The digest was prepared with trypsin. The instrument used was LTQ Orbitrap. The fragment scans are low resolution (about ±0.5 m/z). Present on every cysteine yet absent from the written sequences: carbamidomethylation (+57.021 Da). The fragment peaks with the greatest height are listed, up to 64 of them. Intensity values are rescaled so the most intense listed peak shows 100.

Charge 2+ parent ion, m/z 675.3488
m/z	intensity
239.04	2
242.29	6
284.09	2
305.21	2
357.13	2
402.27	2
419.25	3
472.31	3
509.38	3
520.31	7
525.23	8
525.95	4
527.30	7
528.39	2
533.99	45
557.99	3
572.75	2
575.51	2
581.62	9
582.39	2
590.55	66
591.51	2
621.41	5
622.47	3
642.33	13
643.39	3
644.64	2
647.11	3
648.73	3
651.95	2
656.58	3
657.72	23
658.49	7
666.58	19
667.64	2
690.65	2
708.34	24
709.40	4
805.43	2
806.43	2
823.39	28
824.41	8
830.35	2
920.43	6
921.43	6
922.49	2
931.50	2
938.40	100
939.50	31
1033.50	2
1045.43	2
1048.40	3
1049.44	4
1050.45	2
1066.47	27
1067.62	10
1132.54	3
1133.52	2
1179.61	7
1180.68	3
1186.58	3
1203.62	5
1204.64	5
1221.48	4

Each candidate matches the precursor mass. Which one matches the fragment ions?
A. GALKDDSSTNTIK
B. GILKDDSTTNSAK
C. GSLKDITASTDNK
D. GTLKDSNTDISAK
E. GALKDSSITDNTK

Choice B (GILKDDSTTNSAK). b and y ions that find a matching peak: 4 for A, 20 for B, 2 for C, 5 for D and 5 for E.

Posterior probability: 0.99
Identified fragments: 284.09 b3 | 305.21 y3 | 419.25 y4 | 509.38 b5-H2O | 520.31 y5 | 525.23 y10-H2O++ or y10-NH3++ | 527.30 b5 | 528.39 b5 13C | 533.99 y10++ | 590.55 y11++ | 621.41 y6 | 622.47 y6 13C | 642.33 b6 | 643.39 b6 13C | 666.58 precursor-H2O++ | 708.34 y7 | 709.40 y7 13C | 823.39 y8 | 824.41 y8 13C | 830.35 b8 | 920.43 y9-H2O | 931.50 b9 | 938.40 y9 | 939.50 y9 13C | 1045.43 b10 | 1048.40 y10-H2O | 1049.44 y10-NH3 | 1050.45 y10-NH3 13C | 1066.47 y10 | 1067.62 y10 13C | 1132.54 b11 | 1133.52 b11 13C | 1179.61 y11 | 1180.68 y11 13C | 1186.58 b12-NH3 | 1203.62 b12